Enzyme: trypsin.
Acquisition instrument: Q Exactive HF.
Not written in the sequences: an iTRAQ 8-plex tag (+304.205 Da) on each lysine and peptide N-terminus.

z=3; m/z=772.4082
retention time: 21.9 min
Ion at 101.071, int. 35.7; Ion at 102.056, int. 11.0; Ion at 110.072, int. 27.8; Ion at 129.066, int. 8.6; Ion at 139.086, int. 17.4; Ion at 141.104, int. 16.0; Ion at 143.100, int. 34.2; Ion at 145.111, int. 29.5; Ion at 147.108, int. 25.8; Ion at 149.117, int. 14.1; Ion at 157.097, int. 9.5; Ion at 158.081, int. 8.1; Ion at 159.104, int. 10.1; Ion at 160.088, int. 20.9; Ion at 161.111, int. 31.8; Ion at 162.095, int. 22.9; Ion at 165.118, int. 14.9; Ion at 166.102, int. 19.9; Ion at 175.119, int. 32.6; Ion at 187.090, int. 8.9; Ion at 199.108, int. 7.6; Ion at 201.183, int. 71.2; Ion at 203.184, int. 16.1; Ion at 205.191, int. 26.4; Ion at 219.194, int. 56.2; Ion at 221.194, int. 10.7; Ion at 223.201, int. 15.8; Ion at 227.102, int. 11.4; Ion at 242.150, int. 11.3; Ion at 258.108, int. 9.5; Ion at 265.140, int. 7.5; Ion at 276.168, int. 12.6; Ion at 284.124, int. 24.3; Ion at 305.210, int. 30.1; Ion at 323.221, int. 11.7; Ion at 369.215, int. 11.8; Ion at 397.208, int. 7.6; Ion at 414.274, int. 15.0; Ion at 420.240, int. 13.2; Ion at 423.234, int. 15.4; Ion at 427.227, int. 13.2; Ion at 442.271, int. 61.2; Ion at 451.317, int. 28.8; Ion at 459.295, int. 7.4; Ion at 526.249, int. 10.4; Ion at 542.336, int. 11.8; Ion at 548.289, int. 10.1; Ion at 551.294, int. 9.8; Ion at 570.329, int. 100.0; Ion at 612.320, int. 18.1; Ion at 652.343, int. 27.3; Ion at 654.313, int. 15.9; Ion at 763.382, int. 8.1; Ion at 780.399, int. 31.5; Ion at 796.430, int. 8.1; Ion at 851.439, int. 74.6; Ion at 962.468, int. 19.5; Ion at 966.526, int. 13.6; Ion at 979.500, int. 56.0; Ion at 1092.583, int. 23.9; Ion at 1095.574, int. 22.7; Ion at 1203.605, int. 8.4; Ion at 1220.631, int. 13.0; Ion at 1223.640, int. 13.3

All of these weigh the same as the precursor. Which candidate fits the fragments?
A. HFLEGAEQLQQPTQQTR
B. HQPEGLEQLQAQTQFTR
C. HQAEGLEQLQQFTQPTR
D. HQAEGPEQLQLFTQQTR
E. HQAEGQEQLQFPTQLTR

Answer: B (HQPEGLEQLQAQTQFTR).

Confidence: 99%
Peak annotations: {"Q immonium": 101.071, "E immonium": 102.056, "H immonium": 110.072, "y1": 175.119, "int(PE-CO)": 199.108, "int(PE)": 227.102, "int(QL)": 242.150, "int(EQ)": 258.108, "y2": 276.168, "int(PEG)": 284.124, "int(PEGL)": 397.208, "a1": 414.274, "y3": 423.234, "b5^2": 427.227, "b1": 442.271, "int(PEGLE)": 526.249, "a2": 542.336, "b7^2": 548.289, "y4": 551.294, "b2": 570.329, "b8^2": 612.320, "y5": 652.343, "int(PEGLEQ)": 654.313, "y6-NH3": 763.382, "y6": 780.399, "b4": 796.430, "y7": 851.439, "y8-NH3": 962.468, "b6": 966.526, "y8": 979.500, "y9": 1092.583, "b7": 1095.574, "y10-NH3": 1203.605, "y10": 1220.631, "b8": 1223.640}